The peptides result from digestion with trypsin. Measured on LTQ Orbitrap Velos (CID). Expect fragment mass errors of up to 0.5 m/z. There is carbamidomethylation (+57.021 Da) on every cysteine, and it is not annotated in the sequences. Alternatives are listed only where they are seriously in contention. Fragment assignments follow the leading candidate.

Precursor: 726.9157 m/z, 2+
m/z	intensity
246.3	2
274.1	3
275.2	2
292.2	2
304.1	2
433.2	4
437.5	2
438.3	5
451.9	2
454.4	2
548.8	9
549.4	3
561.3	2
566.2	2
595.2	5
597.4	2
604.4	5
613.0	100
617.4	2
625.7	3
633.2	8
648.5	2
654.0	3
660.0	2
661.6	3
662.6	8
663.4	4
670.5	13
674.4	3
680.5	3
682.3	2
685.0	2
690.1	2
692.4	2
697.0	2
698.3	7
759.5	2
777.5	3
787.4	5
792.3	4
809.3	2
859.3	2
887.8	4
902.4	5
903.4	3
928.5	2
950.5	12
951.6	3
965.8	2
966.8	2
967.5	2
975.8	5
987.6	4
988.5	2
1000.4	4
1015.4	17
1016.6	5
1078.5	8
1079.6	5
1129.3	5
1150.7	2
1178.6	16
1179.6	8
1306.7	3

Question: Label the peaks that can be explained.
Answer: 438.3 is y3, 792.3 is y6, 613.0 is y9²⁺, 670.5 is y10²⁺, 902.4 is b7, 1015.4 is b8, 1178.6 is b9, 1306.7 is b10, 633.2 is a5, 987.6 is a8, 1016.6 is b8 M+1, 1179.6 is b9 M+1

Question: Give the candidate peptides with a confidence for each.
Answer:
* LDFREIQIYKK | 0.99

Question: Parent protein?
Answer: Apolipoprotein B-100 (APOB, P04114), residues 3763 to 3773.

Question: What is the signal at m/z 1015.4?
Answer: m/z 1015.4 is b8: the first 8 residues (LDFREIQI), charge 1+.

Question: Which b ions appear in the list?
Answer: b7, b8, b9 and b10.